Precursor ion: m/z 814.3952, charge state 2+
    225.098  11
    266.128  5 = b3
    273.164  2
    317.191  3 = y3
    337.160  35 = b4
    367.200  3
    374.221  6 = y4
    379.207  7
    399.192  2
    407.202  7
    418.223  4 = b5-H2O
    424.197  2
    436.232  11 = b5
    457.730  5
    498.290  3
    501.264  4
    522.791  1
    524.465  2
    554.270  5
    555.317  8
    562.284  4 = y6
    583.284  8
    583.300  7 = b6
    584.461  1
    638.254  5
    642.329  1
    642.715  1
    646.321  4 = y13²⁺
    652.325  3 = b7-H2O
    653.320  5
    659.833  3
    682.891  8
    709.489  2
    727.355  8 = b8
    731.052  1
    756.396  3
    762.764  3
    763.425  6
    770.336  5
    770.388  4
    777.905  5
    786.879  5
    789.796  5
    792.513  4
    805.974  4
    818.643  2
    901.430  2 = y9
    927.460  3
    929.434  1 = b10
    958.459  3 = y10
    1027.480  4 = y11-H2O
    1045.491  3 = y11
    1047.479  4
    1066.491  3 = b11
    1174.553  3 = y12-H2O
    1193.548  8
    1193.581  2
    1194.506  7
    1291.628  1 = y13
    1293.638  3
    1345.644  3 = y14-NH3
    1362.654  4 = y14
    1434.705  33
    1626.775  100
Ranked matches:
* GHAAVFSGAMHSTGAAR, probability 0.98
Modifications: none; Formula: C68H106N24O21S; Calculated monoisotopic mass: 1626.7685 Da; Precursor mass error: +4.5 ppm; Bond coverage: 10 of 16; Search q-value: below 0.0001; Protein match: Bifunctional NAD(P)H-hydrate repair enzyme (nnrE, Q57DC3); Location: 239-255; Protein's organism: Brucella abortus

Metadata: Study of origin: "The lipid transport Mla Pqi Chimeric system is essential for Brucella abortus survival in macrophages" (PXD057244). Origin (species): Brucella abortus. Recorded for this sample: material: cell lysate; extract: Strep-tag affinity pull-down of MpcA (MagStrep XT beads). The digesting enzyme was trypsin. The instrument in this experiment was timsTOF Pro.